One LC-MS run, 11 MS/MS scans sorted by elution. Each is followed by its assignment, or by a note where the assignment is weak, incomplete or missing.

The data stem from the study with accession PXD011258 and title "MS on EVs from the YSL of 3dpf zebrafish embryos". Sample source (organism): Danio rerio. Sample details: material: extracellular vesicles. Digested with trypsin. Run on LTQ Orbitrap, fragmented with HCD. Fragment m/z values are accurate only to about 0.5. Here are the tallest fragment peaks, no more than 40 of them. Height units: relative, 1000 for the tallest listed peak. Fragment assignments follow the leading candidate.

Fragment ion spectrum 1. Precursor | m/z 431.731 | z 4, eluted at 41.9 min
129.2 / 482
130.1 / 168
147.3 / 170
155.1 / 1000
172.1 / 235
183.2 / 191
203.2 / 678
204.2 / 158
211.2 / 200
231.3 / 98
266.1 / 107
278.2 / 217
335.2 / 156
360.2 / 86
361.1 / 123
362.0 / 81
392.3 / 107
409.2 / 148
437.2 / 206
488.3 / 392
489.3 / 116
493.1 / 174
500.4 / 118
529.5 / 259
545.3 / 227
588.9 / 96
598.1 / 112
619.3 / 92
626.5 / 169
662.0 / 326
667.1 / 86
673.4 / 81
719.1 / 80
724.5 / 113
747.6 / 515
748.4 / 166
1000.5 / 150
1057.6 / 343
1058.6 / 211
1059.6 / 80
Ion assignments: 147.3 -> y1 +K, 278.2 -> y2 +M, 488.3 -> y4 +PI, 673.4 -> y5 +K(+57.02), 1057.6 -> y9, 529.5 -> y9^2, 598.1 -> y10^2 +H, 626.5 -> y11^2 +G, 662.0 -> y12^2 +A, 719.1 -> y13^2 +N, 747.6 -> y14^2 +G, 231.3 -> b2 +VM, 619.3 -> b12^2, 129.2 -> y1-18, 588.9 -> y10-18^2, 203.2 -> a2, 489.3 -> y4 iso1, 1058.6 -> y9 iso1
Rank 1: VMGNAGHPSSLK(+57.02)PIMK (0.65)
Measured neutral mass: 1722.895 Da

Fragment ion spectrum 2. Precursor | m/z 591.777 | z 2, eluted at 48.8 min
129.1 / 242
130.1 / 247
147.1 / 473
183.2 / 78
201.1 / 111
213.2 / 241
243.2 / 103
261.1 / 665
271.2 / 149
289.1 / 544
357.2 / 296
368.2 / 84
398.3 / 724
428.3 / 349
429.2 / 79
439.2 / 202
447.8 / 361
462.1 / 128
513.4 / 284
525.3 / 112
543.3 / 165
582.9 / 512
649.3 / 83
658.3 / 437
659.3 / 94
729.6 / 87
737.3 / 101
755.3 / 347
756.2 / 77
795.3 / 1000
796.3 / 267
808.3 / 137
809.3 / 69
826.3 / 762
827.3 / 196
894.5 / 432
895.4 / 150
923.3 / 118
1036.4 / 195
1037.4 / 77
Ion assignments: 147.1 -> y1 +K, 357.2 -> y3 +PL, 428.3 -> y4 +A, 543.3 -> y5 +D, 658.3 -> y6 +D, 795.3 -> y7 +H, 398.3 -> y7^2, 894.5 -> y8 +V, 447.8 -> y8^2, 513.4 -> y9^2 +M, 289.1 -> b2 +(+42.01)-DM, 755.3 -> b6, 826.3 -> b7 +A, 923.3 -> b8 +P, 462.1 -> b8^2, 1036.4 -> b9 +L, 129.1 -> y1-18, 243.2 -> y2-17, 271.2 -> b2-18, 737.3 -> b6-18, 808.3 -> b7-18, 261.1 -> a2, 130.1 -> a1 or y1-17, 525.3 -> b4 or y5-18, 582.9 -> p-18^2, 429.2 -> y4 iso1, 659.3 -> y6 iso1, 756.2 -> b6 iso1, 796.3 -> y7 iso1, 809.3 -> b7-18 iso1, 827.3 -> b7 iso1, 895.4 -> y8 iso1, 1037.4 -> b9 iso1
Rank 1: (+42.01)-DMVHDDAPLK (0.70)
Measured neutral mass: 1181.539 Da

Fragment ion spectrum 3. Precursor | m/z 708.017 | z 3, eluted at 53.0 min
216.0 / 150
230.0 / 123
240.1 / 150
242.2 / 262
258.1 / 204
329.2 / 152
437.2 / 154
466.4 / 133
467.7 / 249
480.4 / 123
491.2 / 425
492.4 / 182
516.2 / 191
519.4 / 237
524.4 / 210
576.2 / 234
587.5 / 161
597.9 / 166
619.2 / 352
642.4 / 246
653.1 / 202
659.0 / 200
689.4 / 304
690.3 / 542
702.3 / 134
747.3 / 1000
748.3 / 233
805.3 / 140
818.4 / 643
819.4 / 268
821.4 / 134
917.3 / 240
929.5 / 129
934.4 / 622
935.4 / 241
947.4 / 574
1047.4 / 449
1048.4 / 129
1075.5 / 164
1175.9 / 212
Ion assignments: -
Rank 1: unassigned
Measured neutral mass: 2121.029 Da

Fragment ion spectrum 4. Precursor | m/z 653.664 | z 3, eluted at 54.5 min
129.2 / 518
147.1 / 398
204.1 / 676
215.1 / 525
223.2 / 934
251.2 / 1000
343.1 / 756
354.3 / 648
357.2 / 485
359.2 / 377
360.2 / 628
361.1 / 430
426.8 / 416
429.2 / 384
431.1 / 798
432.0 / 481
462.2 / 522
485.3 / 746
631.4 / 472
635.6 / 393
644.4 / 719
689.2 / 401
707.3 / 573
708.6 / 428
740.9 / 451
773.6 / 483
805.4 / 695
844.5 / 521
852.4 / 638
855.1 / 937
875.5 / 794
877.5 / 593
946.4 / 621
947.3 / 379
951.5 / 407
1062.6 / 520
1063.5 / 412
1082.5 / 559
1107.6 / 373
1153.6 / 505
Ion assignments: 147.1 -> y1 +K, 357.2 -> y3 +PL, 852.4 -> y7, 951.5 -> y8 +V, 1082.5 -> y9 +M, 1153.6 -> y10 +A, 740.9 -> y13^2 +NNV, 805.4 -> y14^2 +E, 855.1 -> y15^2 +V, 251.2 -> b2 +HL, 707.3 -> b6, 354.3 -> b6^2, 877.5 -> b8 +VA, 1107.6 -> b10 +MV, 223.2 -> a2
Rank 1: HLVENNVAMVH(+57.02)DDAPLK (0.40); HLVENNVAMVHD(+57.02)DAPLK (0.15); HLVENNVAMVHDD(+57.02)APLK (0.10)
Positional isomers that this scan does not fully resolve.
Measured neutral mass: 1957.970 Da

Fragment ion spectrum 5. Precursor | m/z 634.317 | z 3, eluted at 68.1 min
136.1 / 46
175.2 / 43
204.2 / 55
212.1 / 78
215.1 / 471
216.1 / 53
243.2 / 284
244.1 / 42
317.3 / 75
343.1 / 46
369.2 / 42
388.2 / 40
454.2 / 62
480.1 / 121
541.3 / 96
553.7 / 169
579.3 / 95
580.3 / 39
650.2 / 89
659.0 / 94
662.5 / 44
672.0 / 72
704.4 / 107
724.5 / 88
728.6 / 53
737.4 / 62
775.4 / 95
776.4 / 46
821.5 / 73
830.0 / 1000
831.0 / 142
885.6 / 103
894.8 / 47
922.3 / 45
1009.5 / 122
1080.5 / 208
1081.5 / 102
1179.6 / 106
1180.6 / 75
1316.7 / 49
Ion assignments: -
Rank 1: none found
Measured neutral mass: 1899.929 Da

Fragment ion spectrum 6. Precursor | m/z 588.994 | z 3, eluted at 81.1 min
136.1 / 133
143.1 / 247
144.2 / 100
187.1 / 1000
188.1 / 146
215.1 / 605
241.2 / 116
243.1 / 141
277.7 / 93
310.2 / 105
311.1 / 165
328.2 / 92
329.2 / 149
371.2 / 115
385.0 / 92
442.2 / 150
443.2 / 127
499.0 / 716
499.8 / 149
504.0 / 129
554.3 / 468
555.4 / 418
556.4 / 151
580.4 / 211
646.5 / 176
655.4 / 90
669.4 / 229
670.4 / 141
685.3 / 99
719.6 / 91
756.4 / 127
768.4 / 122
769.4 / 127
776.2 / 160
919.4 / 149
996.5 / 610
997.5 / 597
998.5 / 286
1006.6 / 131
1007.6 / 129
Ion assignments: 554.3 -> y5, 277.7 -> y5^2, 669.4 -> y6 +N(+0.98), 768.4 -> y7 +V, 996.5 -> y9 +PM, 499.0 -> y9^2, 719.6 -> y13^2, 776.2 -> y14^2 +I, 215.1 -> b2 +TI, 328.2 -> b3 +I, 769.4 -> b7, 310.2 -> b3-18, 187.1 -> a2
Rank 1: TIIEQALPMVN(+0.98)GPKPR (0.99)
Chemical formula: C78H133N21O23S
Explained intensity: 49%
Organism: Danio rerio
Measured neutral mass: 1763.960 Da

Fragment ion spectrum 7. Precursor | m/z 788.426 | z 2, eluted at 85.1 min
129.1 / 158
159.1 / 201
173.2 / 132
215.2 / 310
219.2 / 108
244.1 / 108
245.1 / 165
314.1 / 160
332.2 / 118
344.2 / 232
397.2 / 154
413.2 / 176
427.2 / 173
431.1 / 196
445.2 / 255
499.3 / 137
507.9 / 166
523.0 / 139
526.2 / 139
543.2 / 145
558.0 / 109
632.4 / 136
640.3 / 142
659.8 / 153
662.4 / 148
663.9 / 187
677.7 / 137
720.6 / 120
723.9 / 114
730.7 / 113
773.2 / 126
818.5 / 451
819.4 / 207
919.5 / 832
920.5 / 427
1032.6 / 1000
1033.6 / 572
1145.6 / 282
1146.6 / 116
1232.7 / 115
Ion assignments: 632.4 -> y6, 818.5 -> y8 +GE, 919.5 -> y9 +T, 1032.6 -> y10 +L, 1145.6 -> y11 +I, 1232.7 -> y12 +S, 215.2 -> b2 +VD, 344.2 -> b3 +Q(+0.98), 431.1 -> b4 +S, 129.1 -> y1-18, 507.9 -> y10-18^2, 413.2 -> b4-18, 526.2 -> b5-18, 640.3 -> b6-17, 819.4 -> y8 iso1, 920.5 -> y9 iso1, 1033.6 -> y10 iso1, 1146.6 -> y11 iso1
Rank 1: VDQ(+0.98)SILTGESVSVLK (0.50); VDQ(+0.98)SILTGESVSVIK (0.50)
Leucine and isoleucine cannot be told apart here.
Measured neutral mass: 1574.837 Da

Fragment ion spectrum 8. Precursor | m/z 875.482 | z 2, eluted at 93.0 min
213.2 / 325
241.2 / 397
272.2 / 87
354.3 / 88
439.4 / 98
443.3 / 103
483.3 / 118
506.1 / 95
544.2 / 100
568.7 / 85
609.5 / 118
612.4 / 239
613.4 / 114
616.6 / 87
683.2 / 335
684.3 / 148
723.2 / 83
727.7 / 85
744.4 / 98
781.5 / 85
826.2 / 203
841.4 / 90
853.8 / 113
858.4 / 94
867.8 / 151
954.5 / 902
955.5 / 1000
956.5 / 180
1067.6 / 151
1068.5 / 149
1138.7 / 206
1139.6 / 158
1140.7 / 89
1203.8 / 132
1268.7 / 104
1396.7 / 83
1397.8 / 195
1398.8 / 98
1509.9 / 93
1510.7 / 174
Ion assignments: 272.2 -> y2 +PR, 954.5 -> y9, 1067.6 -> y10 +I, 1138.7 -> y11 +A, 1396.7 -> y13 +EE, 1509.9 -> y14 +I, 241.2 -> b2 +(+26.02)-TI, 354.3 -> b3 +I, 483.3 -> b4 +E, 612.4 -> b5 +E, 683.2 -> b6 +A, 213.2 -> a2, 613.4 -> b5 iso1, 684.3 -> b6 iso1, 1139.6 -> y11 iso1
Rank 1: (+26.02)-TIIEEAIPMATGPKPR (0.35)
Measured neutral mass: 1748.949 Da

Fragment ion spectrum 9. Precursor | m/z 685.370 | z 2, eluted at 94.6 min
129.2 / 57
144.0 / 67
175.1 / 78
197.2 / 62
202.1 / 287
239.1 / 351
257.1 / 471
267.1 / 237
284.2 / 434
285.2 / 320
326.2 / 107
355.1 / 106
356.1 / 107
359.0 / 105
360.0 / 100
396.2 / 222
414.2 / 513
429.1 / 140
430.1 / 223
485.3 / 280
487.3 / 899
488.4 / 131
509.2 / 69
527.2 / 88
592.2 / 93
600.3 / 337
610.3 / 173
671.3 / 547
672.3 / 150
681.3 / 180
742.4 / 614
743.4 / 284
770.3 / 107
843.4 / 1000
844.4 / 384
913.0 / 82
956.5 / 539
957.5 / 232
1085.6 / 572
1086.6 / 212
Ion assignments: 175.1 -> y1 +R, 487.3 -> y4 +PSQ, 600.3 -> y5 +L, 671.3 -> y6 +A, 742.4 -> y7 +A, 843.4 -> y8 +T, 956.5 -> y9 +L, 1085.6 -> y10 +E, 414.2 -> b3 +(+42.01)-EIE, 527.2 -> b4 +L, 770.3 -> b7 +TAA, 267.1 -> b2-18, 396.2 -> b3-18, 509.2 -> b4-18, 610.3 -> b5-18, 681.3 -> b6-18, 144.0 -> a1, 257.1 -> a2, 488.4 -> y4 iso1, 672.3 -> y6 iso1, 743.4 -> y7 iso1, 844.4 -> y8 iso1, 957.5 -> y9 iso1, 1086.6 -> y10 iso1
Rank 1: (+42.01)-EIELTAALPSQR (0.60)
Measured neutral mass: 1368.725 Da

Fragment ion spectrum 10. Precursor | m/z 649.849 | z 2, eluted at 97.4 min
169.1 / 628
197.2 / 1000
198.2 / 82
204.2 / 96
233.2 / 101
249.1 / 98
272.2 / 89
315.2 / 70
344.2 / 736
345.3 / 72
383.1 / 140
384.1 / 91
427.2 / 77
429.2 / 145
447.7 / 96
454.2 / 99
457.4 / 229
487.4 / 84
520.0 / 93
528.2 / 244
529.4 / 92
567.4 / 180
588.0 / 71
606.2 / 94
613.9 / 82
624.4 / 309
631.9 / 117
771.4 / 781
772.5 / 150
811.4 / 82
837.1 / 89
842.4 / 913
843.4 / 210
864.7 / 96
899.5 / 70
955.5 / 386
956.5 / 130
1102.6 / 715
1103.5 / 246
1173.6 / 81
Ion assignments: 204.2 -> y2 +GK, 567.4 -> y5 +PHE, 624.4 -> y6 +G, 771.4 -> y7 +F, 842.4 -> y8 +A, 955.5 -> y9 +I, 1102.6 -> y10 +F, 1173.6 -> y11 +A, 197.2 -> b2 +(+26.02)-VA, 344.2 -> b3 +F, 457.4 -> b4 +I, 528.2 -> b5 +A, 315.2 -> y3-18, 811.4 -> b8-18, 169.1 -> a2, 429.2 -> a4, 772.5 -> y7 iso1, 843.4 -> y8 iso1, 956.5 -> y9 iso1, 1103.5 -> y10 iso1
Rank 1: (+26.02)-VAFIAFGPHEGK (0.85)
Explained intensity: 80%
Organism: Danio rerio
Measured neutral mass: 1297.683 Da

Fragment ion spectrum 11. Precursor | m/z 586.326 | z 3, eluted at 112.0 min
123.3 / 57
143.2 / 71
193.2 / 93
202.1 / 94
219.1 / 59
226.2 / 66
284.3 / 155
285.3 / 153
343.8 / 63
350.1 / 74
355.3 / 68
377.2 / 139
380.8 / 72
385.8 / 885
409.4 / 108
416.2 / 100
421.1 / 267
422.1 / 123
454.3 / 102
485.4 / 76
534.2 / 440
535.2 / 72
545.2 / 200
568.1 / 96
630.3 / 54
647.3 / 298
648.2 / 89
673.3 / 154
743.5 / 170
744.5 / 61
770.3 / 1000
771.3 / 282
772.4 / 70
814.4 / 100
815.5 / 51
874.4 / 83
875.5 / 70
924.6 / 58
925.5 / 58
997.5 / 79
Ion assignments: 416.2 -> y4, 545.2 -> y5 +E, 673.3 -> y6 +Q, 770.3 -> y7 +P, 385.8 -> y7^2, 997.5 -> y10 +GGL, 350.1 -> b2 +(+57.02)-YE, 421.1 -> b3 +A, 534.2 -> b4 +L, 647.3 -> b5 +L, 409.4 -> b7^2 +LG, 874.4 -> b8 +G, 485.4 -> b9-18^2, 535.2 -> b4 iso1, 648.2 -> b5 iso1, 771.3 -> y7 iso1
Rank 1: (+57.02)-YEALLLGGLPQEGLAR (0.65); YE(+57.02)ALLLGGLPQEGLAR (0.05)
Positional isomers that this scan does not fully resolve.
Measured neutral mass: 1755.956 Da